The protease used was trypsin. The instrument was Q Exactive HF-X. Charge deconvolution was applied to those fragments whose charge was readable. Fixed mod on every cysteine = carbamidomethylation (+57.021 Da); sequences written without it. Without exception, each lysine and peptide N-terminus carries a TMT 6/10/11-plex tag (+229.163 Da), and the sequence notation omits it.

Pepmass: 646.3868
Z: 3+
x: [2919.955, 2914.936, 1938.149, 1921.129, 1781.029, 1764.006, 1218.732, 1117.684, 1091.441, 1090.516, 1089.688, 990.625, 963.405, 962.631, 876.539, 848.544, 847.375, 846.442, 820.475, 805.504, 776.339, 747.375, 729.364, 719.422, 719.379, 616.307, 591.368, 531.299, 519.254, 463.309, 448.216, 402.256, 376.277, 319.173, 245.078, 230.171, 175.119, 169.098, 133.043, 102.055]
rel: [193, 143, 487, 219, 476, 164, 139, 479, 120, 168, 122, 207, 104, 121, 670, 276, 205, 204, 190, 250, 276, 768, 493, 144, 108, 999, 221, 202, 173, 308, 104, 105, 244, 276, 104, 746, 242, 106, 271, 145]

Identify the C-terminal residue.
K = lysine.

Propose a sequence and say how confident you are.
SKMAIQTQQSK - 0.99

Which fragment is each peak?
intact tag = 230.17 | y1+ = 376.28 | y2+ = 463.31 | y3+ = 591.37 | y4+ = 719.42 | b3+ = 805.50 | y5+ = 820.48 | a4+ = 848.54 | b4+ = 876.54 | a6+ = 1089.69 | b6+ = 1117.68 | b7+ = 1218.73

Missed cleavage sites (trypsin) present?
1, on the C-terminal side of K2.

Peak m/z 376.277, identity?
m/z: 376.277 | Ion: y1+ | Description: the last residue (K), charge 1+